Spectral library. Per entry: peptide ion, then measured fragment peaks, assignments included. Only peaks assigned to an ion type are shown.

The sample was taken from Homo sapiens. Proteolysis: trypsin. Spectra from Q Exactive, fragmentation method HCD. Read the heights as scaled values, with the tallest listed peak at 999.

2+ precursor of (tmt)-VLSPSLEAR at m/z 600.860
158.092|151 = y1-17
175.119|391 = y1
185.092|59 = internal SP
229.130|131 = y2-17
230.170|999 = tag ion
243.134|24 = internal LE
246.156|616 = y2
280.165|21 = internal LSP-18
298.176|26 = internal LSP
301.244|260 = a1
329.239|387 = b1
414.327|23 = a2
427.219|82 = internal PSLE
442.323|271 = b2
498.256|51 = internal PSLEA
511.345|51 = b3-18
529.355|310 = b3
655.341|69 = y6-17
672.366|118 = y6
685.448|24 = a5
695.429|76 = b5-18
713.439|271 = b5
759.399|139 = y7
798.529|73 = a6
826.524|142 = b6
854.472|23 = y8-18
872.483|215 = y8
927.572|21 = a7
955.566|170 = b7
Certainty: 99%

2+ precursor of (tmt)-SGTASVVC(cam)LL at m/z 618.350
133.043|212 = imm. C(cam)
230.171|185 = tag ion
245.186|90 = y2
246.127|342 = internal C(cam)L-28
260.107|57 = internal VC(cam)
274.122|67 = internal C(cam)L
317.203|36 = b1
374.225|46 = b2
447.277|29 = a3
457.261|25 = b3-18
475.272|134 = b3
518.315|54 = a4
546.310|265 = b4
605.347|109 = a5
615.331|480 = b5-18
633.342|999 = b5
704.415|241 = a6
714.400|213 = b6-18
732.410|845 = b6
803.486|52 = a7
831.479|390 = b7
963.516|78 = a8
991.509|77 = b8
Certainty: 90%

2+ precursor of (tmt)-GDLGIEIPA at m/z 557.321
187.108|999 = y2
230.170|134 = tag ion
287.191|37 = b1
300.192|15 = y3
402.219|319 = b2
487.308|36 = a3
515.303|122 = b3
544.329|18 = a4
572.324|762 = b4
657.414|307 = a5
685.409|469 = b5
786.456|251 = a6
796.440|13 = b6-18
814.451|833 = b6
899.540|43 = a7
927.535|33 = b7
Certainty: 99%